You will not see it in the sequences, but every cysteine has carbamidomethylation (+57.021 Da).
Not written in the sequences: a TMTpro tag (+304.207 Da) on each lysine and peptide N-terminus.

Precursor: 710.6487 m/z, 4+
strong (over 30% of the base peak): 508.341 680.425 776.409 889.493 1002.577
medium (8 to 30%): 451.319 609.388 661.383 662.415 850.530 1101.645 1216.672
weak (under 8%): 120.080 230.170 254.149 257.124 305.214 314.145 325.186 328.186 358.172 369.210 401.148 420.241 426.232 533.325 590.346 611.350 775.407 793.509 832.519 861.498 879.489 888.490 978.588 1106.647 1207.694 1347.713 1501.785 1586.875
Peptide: DLGADIIVDMATLTGAQGIATGK
Probability correct: 99%
Matched intensity: 92%
Bond coverage: 19 of 22
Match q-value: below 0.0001
Source protein: Probable aminopeptidase NPEPL1 (Npepl1, Q6NSR8)
Location: 359-381
Measured neutral mass: 2838.566 Da
Stretches of unproven order: A11-L13, G15-A16
Annotated peaks:
776.409 b5
889.493 b6
1002.577 b7
508.341 y2
680.425 y4
609.388 y3
451.319 y1
1216.672 b9
1101.645 b8
662.415 y4-H2O
661.383 b4
850.530 y6
590.346 b3
328.186 int(IVD)
420.241 b1
861.498 a6
533.325 b2
832.519 y6-H2O
793.509 y5
305.214 intact tag
1347.713 b10
1501.785 b12-H2O
978.588 y7
1207.694 y10
1106.647 y9
314.145 int(GAQG)
358.172 int(TGAQ)
257.124 int(GAQ)

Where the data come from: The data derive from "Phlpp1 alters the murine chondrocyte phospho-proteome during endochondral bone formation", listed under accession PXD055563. The analysed material came from Mus musculus. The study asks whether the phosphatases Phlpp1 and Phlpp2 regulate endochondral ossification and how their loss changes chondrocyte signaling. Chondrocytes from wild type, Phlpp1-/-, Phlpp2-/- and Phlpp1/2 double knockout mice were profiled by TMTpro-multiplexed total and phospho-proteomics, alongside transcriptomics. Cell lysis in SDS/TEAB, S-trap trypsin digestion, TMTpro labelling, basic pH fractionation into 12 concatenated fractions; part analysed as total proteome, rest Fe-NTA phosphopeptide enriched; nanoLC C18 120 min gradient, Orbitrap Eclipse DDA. Cleavage enzyme: trypsin.